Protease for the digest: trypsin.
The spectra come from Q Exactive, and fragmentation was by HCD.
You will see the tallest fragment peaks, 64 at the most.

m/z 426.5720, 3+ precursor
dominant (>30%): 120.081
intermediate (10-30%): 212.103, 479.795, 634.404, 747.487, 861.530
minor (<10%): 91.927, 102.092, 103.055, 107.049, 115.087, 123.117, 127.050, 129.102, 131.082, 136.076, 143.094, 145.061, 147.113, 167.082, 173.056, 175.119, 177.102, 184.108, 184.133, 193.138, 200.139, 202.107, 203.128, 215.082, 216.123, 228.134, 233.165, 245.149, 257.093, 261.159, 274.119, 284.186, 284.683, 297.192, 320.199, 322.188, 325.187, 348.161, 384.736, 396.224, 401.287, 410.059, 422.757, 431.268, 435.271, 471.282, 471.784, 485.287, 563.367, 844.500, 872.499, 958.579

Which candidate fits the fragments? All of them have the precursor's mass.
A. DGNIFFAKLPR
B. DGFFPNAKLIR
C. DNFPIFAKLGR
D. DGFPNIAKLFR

Option D.

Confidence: almost certain, 99%
Fragment annotation: y1 (175.119); y2 (322.188); y3 (435.271); y4 (563.367); y5 (634.404); y6 (747.487); y7 (861.530); y7++ (431.268); y8 (958.579); y8++ (479.795); y8+++ (320.199); b2 (173.056); y7-NH3 (844.500); y7-NH3++ (422.757); y8-NH3++ (471.282); a2 (145.061); internal PN-CO (184.108); internal AK (200.139); internal PN (212.103); internal NI (228.134); internal LF-CO (233.165); internal LF (261.159); internal PNI (325.187); internal PNIA (396.224); imm F (120.081)